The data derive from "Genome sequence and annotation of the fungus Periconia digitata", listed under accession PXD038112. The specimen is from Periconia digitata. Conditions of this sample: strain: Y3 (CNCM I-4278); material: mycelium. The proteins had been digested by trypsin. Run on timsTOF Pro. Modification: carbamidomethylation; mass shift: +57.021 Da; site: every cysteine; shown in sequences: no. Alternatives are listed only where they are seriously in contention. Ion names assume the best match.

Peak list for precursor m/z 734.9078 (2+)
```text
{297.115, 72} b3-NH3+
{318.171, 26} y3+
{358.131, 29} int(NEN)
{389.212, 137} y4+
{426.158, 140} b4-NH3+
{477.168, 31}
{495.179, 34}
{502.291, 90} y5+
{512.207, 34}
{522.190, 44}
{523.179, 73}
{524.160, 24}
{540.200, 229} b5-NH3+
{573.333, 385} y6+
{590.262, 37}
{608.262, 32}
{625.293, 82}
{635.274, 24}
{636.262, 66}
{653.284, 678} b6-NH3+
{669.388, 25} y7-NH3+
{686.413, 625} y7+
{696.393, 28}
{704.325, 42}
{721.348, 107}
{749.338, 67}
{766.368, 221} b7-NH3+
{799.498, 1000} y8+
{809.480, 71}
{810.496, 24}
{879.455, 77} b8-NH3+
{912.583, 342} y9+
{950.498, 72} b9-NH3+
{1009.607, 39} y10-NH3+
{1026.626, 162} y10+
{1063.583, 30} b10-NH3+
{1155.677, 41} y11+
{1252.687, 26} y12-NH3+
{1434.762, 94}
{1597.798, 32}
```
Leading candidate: QANENIIIALAGNK
Certainty: 99%
Monoisotopic mass: 1467.8045 Da; Matched intensity: 82%; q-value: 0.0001; Protein: Rab5 (PDIGIT_LOCUS9224, A0A9W4UJG1); Protein's organism: Periconia digitata